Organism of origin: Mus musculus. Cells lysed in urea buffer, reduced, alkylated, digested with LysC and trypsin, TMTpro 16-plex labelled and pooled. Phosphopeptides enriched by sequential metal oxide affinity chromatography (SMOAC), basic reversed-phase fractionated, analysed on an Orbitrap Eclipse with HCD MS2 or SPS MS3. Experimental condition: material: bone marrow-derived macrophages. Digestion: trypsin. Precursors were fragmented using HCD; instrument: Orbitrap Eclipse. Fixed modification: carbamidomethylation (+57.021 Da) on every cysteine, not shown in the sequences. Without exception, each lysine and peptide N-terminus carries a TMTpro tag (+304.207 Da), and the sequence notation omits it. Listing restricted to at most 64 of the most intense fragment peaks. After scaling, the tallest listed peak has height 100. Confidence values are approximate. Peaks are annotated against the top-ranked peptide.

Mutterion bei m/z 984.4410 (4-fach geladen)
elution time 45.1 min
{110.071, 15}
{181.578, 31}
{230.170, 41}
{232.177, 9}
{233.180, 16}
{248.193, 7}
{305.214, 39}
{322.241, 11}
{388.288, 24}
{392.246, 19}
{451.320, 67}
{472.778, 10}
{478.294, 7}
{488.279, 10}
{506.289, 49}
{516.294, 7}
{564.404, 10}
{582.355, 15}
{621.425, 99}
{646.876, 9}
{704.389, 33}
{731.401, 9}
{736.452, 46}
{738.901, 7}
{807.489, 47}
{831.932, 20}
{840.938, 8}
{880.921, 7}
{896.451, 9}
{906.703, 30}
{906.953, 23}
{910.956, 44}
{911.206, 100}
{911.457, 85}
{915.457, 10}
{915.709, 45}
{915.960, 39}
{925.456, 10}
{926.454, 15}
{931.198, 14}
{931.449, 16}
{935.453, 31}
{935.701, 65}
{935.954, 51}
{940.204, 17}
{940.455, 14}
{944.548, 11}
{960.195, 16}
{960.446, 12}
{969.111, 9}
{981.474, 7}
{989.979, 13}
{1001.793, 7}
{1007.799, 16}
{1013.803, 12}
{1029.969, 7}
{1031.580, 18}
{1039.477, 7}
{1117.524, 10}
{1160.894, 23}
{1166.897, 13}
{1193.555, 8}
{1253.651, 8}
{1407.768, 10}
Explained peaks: 110.071 is immonium H, 305.214 is intact tag, 392.246 is b1, 451.320 is y1, 472.778 is y6 2+, 478.294 is a2, 488.279 is b2-H2O, 506.289 is b2, 516.294 is y7 2+, 564.404 is y2, 582.355 is b5 2+, 621.425 is y3, 646.876 is b6 2+, 704.389 is b7 2+, 731.401 is b4, 736.452 is y4, 738.901 is b8-H3PO4 2+, 807.489 is y5, 831.932 is b10-H3PO4 2+, 880.921 is b10 2+, 896.451 is b11-H3PO4 2+, 944.548 is y6, 1031.580 is y7, 1407.768 is b7
Best match: SNPQKEDS(ph)ADEHRS(ph)S(ph)EEESHADGLK
Confidence: 0.95
Mods: phosphorylation on S8, phosphorylation on S14 and phosphorylation on S15
Mass error: +1.8 ppm
Explained intensity: 38%
Bonds covered: 14 of 24
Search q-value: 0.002
Protein: Zinc finger and SCAN domain-containing protein 21 (Zscan21, Q07231)
Protein's organism: Mus musculus
Measured neutral mass: 3933.735 Da
Order not shown by the fragments: P3-Q4, S8-D10, E11-E18